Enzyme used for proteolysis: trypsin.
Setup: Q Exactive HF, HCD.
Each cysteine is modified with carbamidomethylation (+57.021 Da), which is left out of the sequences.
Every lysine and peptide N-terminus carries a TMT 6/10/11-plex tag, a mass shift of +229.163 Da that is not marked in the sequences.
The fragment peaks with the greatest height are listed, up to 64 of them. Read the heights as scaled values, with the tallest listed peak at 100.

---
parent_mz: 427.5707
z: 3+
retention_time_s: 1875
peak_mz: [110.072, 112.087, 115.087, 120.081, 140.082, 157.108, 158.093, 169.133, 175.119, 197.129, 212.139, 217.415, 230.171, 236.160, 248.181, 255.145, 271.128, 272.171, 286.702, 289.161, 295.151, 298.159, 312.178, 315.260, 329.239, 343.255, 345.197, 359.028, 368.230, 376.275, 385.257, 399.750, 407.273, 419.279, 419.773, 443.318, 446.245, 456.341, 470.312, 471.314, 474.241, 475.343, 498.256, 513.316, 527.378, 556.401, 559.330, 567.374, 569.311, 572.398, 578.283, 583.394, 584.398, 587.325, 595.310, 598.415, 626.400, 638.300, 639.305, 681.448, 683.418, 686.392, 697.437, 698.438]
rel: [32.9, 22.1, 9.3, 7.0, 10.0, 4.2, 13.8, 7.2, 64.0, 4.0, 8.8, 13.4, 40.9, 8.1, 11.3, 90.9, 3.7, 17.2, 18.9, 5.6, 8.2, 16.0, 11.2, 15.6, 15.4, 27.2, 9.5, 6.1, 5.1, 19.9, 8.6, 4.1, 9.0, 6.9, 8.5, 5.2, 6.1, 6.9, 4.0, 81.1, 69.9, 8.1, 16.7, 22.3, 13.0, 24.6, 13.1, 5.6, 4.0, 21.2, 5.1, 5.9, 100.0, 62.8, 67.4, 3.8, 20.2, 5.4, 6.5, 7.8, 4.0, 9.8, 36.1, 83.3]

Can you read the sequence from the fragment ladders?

Taking the precursor at m/z 427.5707 with its charge of 3+, we get a neutral mass of 1279.690 Da.

y series, C-terminal residue first, counted from water plus a proton (19.018):
y1 175.119: +156.101 = R
y2 312.178: +137.059 = H
y3 498.256: +186.078 = W
y4 595.310: +97.054 = P
The whole peptide (MH+) lies 685.39 above the last y ion, matching a gap, left open

b ladder from the N-terminus, baseline proton = 1.007:
b1 345.197: +344.190 = D with the terminal +229.16
b2 474.241: +129.044 = E
b3 587.325: +113.084 = L/I
b4 686.392: +99.067 = V

The sequence assigned to this spectrum is DEIVPWHR, and its computed mass is 1279.688 Da. The ladders do not distinguish L from I.

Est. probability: 99%
Identified fragments: 175.119 -> y1; 312.178 -> y2; 498.256 -> y3; 595.310 -> y4; 298.159 -> y4^2+; 345.197 -> b1; 474.241 -> b2; 587.325 -> b3; 686.392 -> b4; 157.108 -> y1-H2O; 158.093 -> y1-NH3; 295.151 -> y2-NH3; 578.283 -> y4-NH3; 569.311 -> b3-H2O; 446.245 -> a2; 559.330 -> a3; 110.072 -> imm. H; 112.087 -> imm. R-NH3; 230.171 -> cleaved tag